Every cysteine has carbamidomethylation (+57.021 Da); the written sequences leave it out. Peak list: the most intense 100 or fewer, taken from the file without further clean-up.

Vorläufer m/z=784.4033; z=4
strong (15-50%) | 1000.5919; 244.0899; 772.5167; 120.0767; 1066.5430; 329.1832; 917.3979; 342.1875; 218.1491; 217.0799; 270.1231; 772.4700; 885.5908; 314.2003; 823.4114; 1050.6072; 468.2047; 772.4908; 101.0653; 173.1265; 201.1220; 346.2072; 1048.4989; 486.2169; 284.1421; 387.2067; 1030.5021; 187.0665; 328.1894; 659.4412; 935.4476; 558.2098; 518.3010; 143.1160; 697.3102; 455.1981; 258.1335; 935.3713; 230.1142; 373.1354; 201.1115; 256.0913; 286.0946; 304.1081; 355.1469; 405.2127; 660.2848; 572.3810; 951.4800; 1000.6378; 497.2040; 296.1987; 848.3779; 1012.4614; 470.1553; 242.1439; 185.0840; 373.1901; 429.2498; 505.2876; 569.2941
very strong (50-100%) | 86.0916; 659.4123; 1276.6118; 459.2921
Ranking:
- LSDSTTGADSLLDISSEADQQDLLSLLQAK 90%
Chemical formula: C131H220N34O54; Calculated monoisotopic mass: 3133.5514 Da; Precursor mass error: +10.4 ppm; Explained intensity: 35%; Bonds covered: 12 of 29; Protein match: Ankycorbin (RAI14, Q9P0K7); Species: Homo sapiens; Measured neutral mass: 3133.584 Da; Order not fixed by the main ion series: L1-S2, D3-D9, S10-L11, L12-D13, I14-Q21, A29-K30
Fragment annotation: 101.0653 (y2-NH3++), 173.1265 (a2), 201.1220 (b2), 218.1491 (y2), 230.1142 (internal-TGA), 329.1832 (y3-NH3), 346.2072 (y3), 459.2921 (y4), 486.2169 (b5-H2O), 572.3810 (y5), 659.4123 (y6), 772.4908 (y7), 848.3779 (b9), 885.5908 (y8), 917.3979 (b10-H2O), 1000.5919 (y9), 1048.4989 (b11), 1276.6118 (b13)

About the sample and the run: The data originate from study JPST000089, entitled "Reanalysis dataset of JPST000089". Organism of origin: Homo sapiens. Peptides were identified with three search engines combined by a search-engine-independent score at 1% false discovery rate. Runs appear to be repeated analyses of one cell line without experimental groups. Sample details: strain: TIG-120; material: dermal fibroblast cells. Cleavage enzyme: trypsin. What were the spectra measured on? TripleTOF 5600.